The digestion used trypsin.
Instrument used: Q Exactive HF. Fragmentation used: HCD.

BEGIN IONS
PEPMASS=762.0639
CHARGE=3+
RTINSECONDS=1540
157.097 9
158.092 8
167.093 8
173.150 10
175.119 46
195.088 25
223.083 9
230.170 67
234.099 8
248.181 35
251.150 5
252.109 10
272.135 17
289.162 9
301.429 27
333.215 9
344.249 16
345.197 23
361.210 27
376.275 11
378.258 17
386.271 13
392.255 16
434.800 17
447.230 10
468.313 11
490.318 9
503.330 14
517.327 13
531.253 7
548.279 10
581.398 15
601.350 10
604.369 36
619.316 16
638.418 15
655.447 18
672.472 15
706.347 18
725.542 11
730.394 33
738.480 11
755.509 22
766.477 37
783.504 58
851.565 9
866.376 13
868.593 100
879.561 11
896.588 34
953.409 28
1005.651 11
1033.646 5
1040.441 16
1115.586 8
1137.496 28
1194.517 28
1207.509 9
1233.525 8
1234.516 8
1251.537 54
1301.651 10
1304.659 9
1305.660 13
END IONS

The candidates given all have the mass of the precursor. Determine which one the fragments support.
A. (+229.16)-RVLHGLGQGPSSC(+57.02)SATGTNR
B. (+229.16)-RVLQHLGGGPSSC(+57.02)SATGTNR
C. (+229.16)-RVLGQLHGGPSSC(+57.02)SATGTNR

Choice C ((+229.16)-RVLGQLHGGPSSC(+57.02)SATGTNR). b and y ion matches: 12 for A, 15 for B and 19 for C.

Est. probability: 0.99
Ion assignments:
ion	m/z
y1-NH3	158.092
int(HG-CO)	167.093
y1	175.119
int(HG)	195.088
cleaved tag	230.170
int(LH)	251.150
int(HGG)	252.109
y2-NH3	272.135
y2	289.162
b1	386.271
b5++	392.255
y4	447.230
b2-NH3	468.313
b7++	517.327
y5-NH3	531.253
y5	548.279
b3-NH3	581.398
y6	619.316
b4-NH3	638.418
b4	655.447
y7	706.347
a5	755.509
b5-NH3	766.477
b5	783.504
y8	866.376
a6	868.593
b6-NH3	879.561
b6	896.588
y9	953.409
a7	1005.651
b7	1033.646
y10	1040.441
y11	1137.496
y12	1194.517
y13-H2O	1233.525
y13-NH3	1234.516
y13	1251.537